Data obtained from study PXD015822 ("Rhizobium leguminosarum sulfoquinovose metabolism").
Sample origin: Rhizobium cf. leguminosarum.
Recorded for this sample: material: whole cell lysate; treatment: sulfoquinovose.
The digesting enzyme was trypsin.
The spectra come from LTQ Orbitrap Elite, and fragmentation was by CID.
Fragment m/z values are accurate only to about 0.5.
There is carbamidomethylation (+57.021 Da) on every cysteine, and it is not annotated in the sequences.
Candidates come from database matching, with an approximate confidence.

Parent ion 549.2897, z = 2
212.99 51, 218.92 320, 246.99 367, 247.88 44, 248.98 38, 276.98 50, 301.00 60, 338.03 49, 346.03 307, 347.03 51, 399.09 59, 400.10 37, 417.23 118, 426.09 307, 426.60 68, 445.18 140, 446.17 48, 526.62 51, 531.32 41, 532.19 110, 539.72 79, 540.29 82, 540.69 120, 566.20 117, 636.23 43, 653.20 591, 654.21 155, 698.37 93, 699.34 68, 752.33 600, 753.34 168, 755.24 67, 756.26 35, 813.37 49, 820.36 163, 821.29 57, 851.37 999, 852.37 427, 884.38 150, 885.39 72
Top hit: FVVVSNNYR [99%]
Cleavages seen: 5 of 8
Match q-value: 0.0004
Precursor neutral mass: 1096.565 Da
Order taken from the database: F1-V2, Y8-R9
Identified fragments:
* 218.92 = a2+
* 246.99 = b2+
* 338.03 = y2+
* 346.03 = b3+
* 417.23 = a4+ or y7-H2O++
* 426.09 = y7++
* 445.18 = b4+
* 446.17 = b4+ 13C
* 532.19 = b5+
* 540.29 = prec-H2O++
* 566.20 = y4+
* 636.23 = y5-NH3+
* 653.20 = y5+
* 654.21 = y5+ 13C
* 752.33 = y6+
* 753.34 = y6+ 13C
* 851.37 = y7+
* 852.37 = y7+ 13C